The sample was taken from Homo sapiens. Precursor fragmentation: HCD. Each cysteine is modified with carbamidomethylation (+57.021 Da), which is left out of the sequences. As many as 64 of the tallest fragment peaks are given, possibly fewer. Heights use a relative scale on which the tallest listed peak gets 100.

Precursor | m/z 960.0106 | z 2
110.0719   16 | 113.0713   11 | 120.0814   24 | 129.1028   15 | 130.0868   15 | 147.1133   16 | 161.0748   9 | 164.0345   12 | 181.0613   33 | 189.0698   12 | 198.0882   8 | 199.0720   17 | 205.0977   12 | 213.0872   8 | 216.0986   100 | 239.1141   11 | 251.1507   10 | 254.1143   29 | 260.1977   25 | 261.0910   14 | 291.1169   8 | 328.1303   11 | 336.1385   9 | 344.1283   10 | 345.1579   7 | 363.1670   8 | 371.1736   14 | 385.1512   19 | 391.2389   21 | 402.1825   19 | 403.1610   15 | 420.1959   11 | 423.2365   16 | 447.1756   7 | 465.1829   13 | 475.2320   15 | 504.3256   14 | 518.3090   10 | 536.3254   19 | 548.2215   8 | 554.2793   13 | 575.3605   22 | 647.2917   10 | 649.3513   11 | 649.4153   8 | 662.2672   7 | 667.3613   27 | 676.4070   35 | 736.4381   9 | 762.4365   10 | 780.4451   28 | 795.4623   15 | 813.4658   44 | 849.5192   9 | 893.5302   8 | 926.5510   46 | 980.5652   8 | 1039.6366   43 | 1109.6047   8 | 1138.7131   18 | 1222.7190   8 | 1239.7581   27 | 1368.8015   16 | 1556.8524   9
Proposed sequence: SQFGMETVILHTALMLK (confident)
Modifications: none | Formula: C86H143N21O24S2 | Precursor error: +0.5 ppm | Matched intensity: 66% | Bonds covered: 14 of 16 | Precursor neutral mass: 1918.007 Da | Order not fixed by the main ion series: S1-Q2, G4-M5
Marked peaks:
- immonium H, 110.0719
- immonium F, 120.0814
- y1-H2O, 129.1028
- y1-NH3, 130.0868
- y1, 147.1133
- internal GM-CO, 161.0748
- internal GM, 189.0698
- b2-H2O, 198.0882
- b2-NH3, 199.0720
- internal FG, 205.0977
- b2, 216.0986
- internal HT, 239.1141
- internal LH, 251.1507
- y2, 260.1977
- internal ME, 261.0910
- internal FGM, 336.1385
- b3-H2O, 345.1579
- b3, 363.1670
- y3, 391.2389
- b4-H2O, 402.1825
- b4-NH3, 403.1610
- internal LHTA, 423.2365
- internal FGME, 465.1829
- y4, 504.3256
- y5, 575.3605
- b6-H2O, 662.2672
- y6, 676.4070
- y7-H2O, 795.4623
- y7, 813.4658
- y8, 926.5510
- y9, 1039.6366
- y10, 1138.7131
- y11-NH3, 1222.7190
- y11, 1239.7581
- y12, 1368.8015
- y14, 1556.8524